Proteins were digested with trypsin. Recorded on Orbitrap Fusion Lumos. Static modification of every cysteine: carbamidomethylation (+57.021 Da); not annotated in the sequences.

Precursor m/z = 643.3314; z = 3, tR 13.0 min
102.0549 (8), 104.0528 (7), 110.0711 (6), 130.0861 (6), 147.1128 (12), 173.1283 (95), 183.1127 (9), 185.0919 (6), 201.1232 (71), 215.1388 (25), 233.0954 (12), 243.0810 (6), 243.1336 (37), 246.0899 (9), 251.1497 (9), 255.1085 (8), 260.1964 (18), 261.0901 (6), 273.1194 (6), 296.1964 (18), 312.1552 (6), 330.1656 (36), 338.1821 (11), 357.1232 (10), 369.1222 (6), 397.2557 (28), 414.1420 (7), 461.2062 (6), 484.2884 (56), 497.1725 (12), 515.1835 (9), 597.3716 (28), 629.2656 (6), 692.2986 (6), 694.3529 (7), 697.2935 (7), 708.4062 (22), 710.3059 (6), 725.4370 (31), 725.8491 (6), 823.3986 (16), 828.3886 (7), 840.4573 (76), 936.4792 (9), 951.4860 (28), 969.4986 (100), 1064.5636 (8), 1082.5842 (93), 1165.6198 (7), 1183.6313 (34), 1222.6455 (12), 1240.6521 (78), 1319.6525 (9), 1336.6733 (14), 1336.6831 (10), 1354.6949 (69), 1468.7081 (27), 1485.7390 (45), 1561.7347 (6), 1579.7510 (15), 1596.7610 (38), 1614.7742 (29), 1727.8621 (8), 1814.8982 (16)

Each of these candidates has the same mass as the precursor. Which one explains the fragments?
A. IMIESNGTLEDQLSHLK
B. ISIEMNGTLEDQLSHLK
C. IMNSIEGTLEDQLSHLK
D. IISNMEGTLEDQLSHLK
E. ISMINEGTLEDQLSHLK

B, namely ISIEMNGTLEDQLSHLK.

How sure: 0.99
Matched peaks: {"Imm-E": 102.0549, "Imm-M": 104.0528, "Imm-H": 110.0711, "y1-17": 130.0861, "y1": 147.1128, "a2": 173.1283, "b2-18": 183.1127, "b2": 201.1232, "int. TL": 215.1388, "int. EM-28": 233.0954, "int. EM-18": 243.0810, "int. IE": 243.1336, "int. MN": 246.0899, "int. HL": 251.1497, "int. NGT-18": 255.1085, "y2": 260.1964, "int. EM": 261.0901, "int. NGT": 273.1194, "b3-18": 296.1964, "int. SIE-18": 312.1552, "int. SIE": 330.1656, "int. LSH": 338.1821, "y3": 397.2557, "int. SIEM": 461.2062, "y4": 484.2884, "y5": 597.3716, "y6-17": 708.4062, "y6": 725.4370, "b8-18": 828.3886, "y7": 840.4573, "y8-18": 951.4860, "y8": 969.4986, "y9-18": 1064.5636, "y9": 1082.5842, "y10-18": 1165.6198, "y10": 1183.6313, "y11-18": 1222.6455, "y11": 1240.6521, "y12-18": 1336.6831, "y12": 1354.6949, "y13-17": 1468.7081, "y13": 1485.7390, "y14-18": 1596.7610, "y14": 1614.7742, "y15": 1727.8621, "y16": 1814.8982}